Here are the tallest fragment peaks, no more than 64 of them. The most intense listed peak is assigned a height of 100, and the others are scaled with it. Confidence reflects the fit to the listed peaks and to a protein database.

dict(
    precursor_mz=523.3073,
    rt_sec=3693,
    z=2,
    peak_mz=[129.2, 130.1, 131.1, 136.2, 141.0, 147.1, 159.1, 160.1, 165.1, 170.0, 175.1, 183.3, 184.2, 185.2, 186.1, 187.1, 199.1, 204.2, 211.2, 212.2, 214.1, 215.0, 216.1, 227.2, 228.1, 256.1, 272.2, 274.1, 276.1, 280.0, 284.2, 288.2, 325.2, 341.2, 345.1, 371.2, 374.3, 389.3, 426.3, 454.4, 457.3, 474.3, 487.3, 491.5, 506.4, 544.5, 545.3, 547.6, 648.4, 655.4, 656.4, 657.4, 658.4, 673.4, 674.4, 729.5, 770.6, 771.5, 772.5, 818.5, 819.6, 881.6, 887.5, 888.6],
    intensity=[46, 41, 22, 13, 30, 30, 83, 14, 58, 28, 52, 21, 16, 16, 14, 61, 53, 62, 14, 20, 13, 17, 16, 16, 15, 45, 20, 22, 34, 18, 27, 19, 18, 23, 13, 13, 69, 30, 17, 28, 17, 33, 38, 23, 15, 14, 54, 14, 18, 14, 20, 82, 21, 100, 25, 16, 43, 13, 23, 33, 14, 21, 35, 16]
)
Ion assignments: {"147.1": "y1", "204.2": "y2", "374.3": "y4", "487.3": "y5", "657.4": "y7", "770.6": "y8", "276.1": "b2", "389.3": "b3", "729.5": "b7", "371.2": "b3-H2O", "655.4": "b6-NH3", "658.4": "y7 13C", "771.5": "y8 13C"}
Matches:
1. M[Oxidation]QLGLIGLGK: 99%
Modifications: oxidation on M1 | Formula: C46H84N12O13S | Precursor error: -0.1 ppm | Protein: 6-phosphogluconate dehydrogenase, decarboxylating (MSMEG_0002, A0QND7) | Location: 1-10 | Taxon: Mycolicibacterium smegmatis

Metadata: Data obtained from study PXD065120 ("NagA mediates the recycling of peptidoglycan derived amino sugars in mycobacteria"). The sample is from Mycolicibacterium smegmatis. Sample conditions: material: whole cells; medium: Middlebrook 7H9; time: mid-exponential phase (OD600 0.8); genotype: wild type. Protein cleavage by trypsin. Data acquired on Orbitrap Fusion. Fragments were measured at unit resolution, so match them within 0.5 m/z.